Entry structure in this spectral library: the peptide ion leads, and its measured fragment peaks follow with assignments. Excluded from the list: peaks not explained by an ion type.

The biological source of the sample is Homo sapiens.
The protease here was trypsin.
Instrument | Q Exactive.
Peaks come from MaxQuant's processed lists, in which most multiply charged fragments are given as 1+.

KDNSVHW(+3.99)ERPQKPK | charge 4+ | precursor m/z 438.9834
129.102 = 100 = y(1)-H2O+
130.086 = 22 = y(1)-NH3+
147.113 = 21 = y(1)+
202.082 = 4 = internal NS
223.107 = 7 = b(4)++
226.119 = 16 = b(2)-H2O+
226.154 = 23 = y(2)-H2O+
230.077 = 17 = internal DN
237.135 = 3 = internal VH
244.128 = 7 = b(2)+
244.166 = 32 = y(2)+
428.178 = 16 = b(4)-NH3+
441.760 = 11 = y(7)++
527.247 = 5 = b(5)-NH3+
542.279 = 14 = y(13)+++
654.865 = 5 = y(10)++
689.387 = 5 = y(11)-H2O++
691.336 = 5 = b(11)++
698.383 = 4 = y(11)++
1055.566 = 31 = y(8)-NH3+
1072.587 = 37 = y(8)+
1191.637 = 29 = y(9)-H2O+
1209.645 = 58 = y(9)+
1607.799 = 31 = y(13)-NH3+
Certainty: 0.90